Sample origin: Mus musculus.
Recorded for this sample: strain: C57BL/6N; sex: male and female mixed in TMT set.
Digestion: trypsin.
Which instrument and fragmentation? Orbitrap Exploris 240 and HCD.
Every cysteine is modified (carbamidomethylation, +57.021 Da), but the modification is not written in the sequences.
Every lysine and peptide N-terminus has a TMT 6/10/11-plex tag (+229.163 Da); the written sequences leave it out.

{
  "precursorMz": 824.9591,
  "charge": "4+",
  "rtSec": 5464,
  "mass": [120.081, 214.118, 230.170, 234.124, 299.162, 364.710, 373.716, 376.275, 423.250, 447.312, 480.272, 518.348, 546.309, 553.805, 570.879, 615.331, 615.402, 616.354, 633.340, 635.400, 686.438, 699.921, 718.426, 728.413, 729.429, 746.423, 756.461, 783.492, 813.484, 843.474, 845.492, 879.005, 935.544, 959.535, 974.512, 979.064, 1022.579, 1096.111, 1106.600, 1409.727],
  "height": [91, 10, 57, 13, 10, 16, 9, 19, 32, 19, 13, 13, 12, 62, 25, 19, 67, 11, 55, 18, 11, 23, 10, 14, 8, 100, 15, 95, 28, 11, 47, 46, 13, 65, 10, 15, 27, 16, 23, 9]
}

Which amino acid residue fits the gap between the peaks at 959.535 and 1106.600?
The residue matching the gap of 147.065 is phenylalanine (F), residue mass 147.068.

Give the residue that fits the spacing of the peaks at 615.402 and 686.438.
The gap equals 71.036 and corresponds to alanine (A), which has a residue mass of 71.037.

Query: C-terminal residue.
Lysine (K)

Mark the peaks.
376.275 → y1 +K
447.312 → y2 +A
518.348 → y3 +A
615.402 → y4 +P
686.438 → y5 +A
783.492 → y6 +P
570.879 → y7²⁺ +K
635.400 → y8²⁺ +E
699.921 → y9²⁺ +E
756.461 → y10²⁺ +L
813.484 → y11²⁺ +N
879.005 → y12²⁺ +M
935.544 → y13²⁺ +L
979.064 → y14²⁺ +S
1022.579 → y15²⁺ +S
1096.111 → y16²⁺ +F
546.309 → b4
633.340 → b5 +S
746.423 → b6 +L
845.492 → b7 +V
959.535 → b8 +N
1106.600 → b9 +F
615.331 → b5-H2O
728.413 → b6-H2O
1409.727 → b12-H2O
718.426 → a6
214.118 → internal-VN
616.354 → internal-EEK
729.429 → internal-LEEK
120.081 → imm. F
230.170 → cleaved tag

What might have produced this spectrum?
{"SAGTSLVNFFSSLMNLEEKPAPAAK": "99%"}

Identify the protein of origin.
Apolipoprotein A-II (Apoa2, P09813), residues 78 to 102.